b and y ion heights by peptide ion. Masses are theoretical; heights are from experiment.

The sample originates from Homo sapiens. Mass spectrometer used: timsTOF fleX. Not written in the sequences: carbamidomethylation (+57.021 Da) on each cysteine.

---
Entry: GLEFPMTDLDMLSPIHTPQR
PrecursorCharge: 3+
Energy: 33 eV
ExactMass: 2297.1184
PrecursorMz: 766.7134
mass: [877.932, 926.458, 935.506, 999.992, 1064.514]
RelativeIntensity: [100, 80, 28, 12, 33]
ann: ["y15++", "y16++", "y8", "y17++", "y18++"]

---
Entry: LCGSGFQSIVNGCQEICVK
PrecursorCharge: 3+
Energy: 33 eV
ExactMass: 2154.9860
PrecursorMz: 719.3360
mass: [468.717, 837.356, 936.428, 941.943, 950.440, 993.449, 1049.508, 1107.492, 1206.561]
RelativeIntensity: [5, 56, 43, 22, 81, 100, 34, 49, 6]
ann: ["y7++", "b8", "y7", "y17++", "b9", "y8", "b10", "y9", "y10"]

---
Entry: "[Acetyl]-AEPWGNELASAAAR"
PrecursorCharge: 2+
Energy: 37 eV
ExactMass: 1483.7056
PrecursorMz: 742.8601
mass: [697.294, 826.337, 902.469, 939.421, 959.490]
RelativeIntensity: [43, 36, 100, 39, 83]
ann: ["b6", "b7", "y9", "b8", "y10"]

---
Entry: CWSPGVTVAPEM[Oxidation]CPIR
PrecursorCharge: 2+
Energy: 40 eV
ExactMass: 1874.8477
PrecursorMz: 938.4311
mass: [531.202, 887.408, 918.417, 958.445, 989.454, 1088.523, 1189.570]
RelativeIntensity: [100, 75, 40, 64, 88, 38, 14]
ann: ["b4", "b8", "y7", "b9", "y8", "y9", "y10"]

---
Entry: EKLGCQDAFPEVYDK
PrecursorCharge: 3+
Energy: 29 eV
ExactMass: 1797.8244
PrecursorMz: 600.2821
mass: [686.298, 716.340, 750.367, 826.867, 831.367, 897.435, 902.404, 968.472, 1049.472, 1083.499]
RelativeIntensity: [46, 11, 9, 47, 11, 25, 100, 25, 85, 19]
ann: ["y11++", "b6", "y6", "b14++", "b7", "y7", "b8", "y8", "b9", "y9"]

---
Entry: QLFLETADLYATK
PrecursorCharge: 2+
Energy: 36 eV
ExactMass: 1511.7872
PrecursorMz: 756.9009
mass: [803.430, 882.457, 918.457, 1011.499, 1124.583]
RelativeIntensity: [57, 100, 9, 42, 57]
ann: ["b7", "y8", "b8", "y9", "y10"]

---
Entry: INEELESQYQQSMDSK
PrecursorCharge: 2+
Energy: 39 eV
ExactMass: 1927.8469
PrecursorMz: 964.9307
mass: [815.378, 943.437, 986.425, 1106.500, 1114.483]
RelativeIntensity: [46, 89, 100, 21, 18]
ann: ["b7", "b8", "y8", "b9", "y9"]

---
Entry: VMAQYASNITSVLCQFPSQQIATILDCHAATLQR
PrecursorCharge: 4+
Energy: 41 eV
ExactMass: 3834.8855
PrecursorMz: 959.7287
mass: [855.951, 865.387, 919.981, 956.473, 963.497, 978.471, 1012.023, 1071.500, 1079.519, 1085.557, 1149.587, 1166.551, 1184.584]
RelativeIntensity: [5, 4, 5, 6, 13, 28, 100, 8, 13, 13, 14, 3, 5]
ann: ["y15++", "b8", "y16++", "y8", "y17++", "b9", "y18++", "y9", "b10", "y19++", "y20++", "b11", "y10"]

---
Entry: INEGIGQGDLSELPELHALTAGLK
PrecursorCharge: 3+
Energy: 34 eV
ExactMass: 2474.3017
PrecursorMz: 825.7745
mass: [882.481, 946.510, 975.021, 997.495, 1031.563, 1052.610, 1060.073, 1124.595, 1149.663, 1213.570, 1262.747]
RelativeIntensity: [31, 16, 100, 20, 34, 16, 6, 56, 34, 7, 13]
ann: ["y17++", "y18++", "y19++", "b10", "y20++", "y10", "y21++", "y22++", "y11", "b12", "y12"]

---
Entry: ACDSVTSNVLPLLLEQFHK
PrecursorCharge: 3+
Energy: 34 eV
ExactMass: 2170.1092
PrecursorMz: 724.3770
mass: [819.964, 835.325, 913.015, 914.509, 934.393, 970.528, 1027.594, 1047.478, 1124.646, 1144.530]
RelativeIntensity: [28, 67, 63, 12, 26, 100, 51, 33, 56, 26]
ann: ["y14++", "b8", "y16++", "y7", "b9", "y17++", "y8", "b10", "y9", "b11"]

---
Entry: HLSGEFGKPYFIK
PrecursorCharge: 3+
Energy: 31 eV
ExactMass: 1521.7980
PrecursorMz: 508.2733
mass: [852.498, 953.484, 999.566, 1116.547, 1128.609]
RelativeIntensity: [88, 60, 64, 100, 67]
ann: ["y7", "b9", "y8", "b10", "y9"]